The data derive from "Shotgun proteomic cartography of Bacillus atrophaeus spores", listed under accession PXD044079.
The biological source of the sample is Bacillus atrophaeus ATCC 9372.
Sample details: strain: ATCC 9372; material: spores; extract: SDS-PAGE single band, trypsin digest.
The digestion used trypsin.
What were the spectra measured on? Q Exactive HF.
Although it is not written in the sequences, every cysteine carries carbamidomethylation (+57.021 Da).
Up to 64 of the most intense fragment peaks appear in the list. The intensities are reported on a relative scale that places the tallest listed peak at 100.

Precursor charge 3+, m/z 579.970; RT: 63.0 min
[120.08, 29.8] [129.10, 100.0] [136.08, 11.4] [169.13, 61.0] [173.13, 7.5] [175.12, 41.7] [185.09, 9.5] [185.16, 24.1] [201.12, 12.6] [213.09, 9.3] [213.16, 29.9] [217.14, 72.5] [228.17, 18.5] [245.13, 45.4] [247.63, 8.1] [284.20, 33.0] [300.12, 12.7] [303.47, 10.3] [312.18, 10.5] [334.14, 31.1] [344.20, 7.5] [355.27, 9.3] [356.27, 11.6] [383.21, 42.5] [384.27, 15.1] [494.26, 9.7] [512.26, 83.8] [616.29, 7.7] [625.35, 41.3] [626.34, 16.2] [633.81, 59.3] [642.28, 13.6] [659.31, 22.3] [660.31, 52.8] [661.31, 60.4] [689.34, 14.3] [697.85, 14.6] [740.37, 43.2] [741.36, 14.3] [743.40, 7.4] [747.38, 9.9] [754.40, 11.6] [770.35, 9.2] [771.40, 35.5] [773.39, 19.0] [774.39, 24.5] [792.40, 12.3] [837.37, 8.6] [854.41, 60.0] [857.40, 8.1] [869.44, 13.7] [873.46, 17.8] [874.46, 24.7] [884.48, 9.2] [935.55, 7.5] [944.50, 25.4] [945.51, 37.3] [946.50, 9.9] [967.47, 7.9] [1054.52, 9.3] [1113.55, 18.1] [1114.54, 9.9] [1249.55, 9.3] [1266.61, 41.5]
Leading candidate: IMVKPDSINDLEAHR, 99%
Modifications: none
Molecular formula: C74H124N22O24S
Matched intensity: 48%
Bond coverage: 12 of 14
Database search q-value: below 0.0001
Protein: Ribonuclease Y (rny, A0ABN3Z8I5)
Protein positions: 472-486
Precursor neutral mass: 1736.888 Da
Interpreted peaks: y1 175.12 | y2 312.18 | y3 383.21 | y4 512.26 | y5 625.35 | y6 740.37 | y7 854.41 | y9 1054.52 | y11 1266.61 | y11++ 633.81 | y12++ 697.85 | y13++ 747.38 | b2 245.13 | b3 344.20 | b7 771.40 | b10 1113.55 | y4-H2O++ 247.63 | y7-NH3 837.37 | y12-NH3++ 689.34 | b14-H2O++ 773.39 | a2 217.14 | internal-SI-CO 173.13 | internal-PD-CO 185.09 | internal-SI 201.12 | internal-PD 213.09 | internal-VK 228.17 | internal-PDS 300.12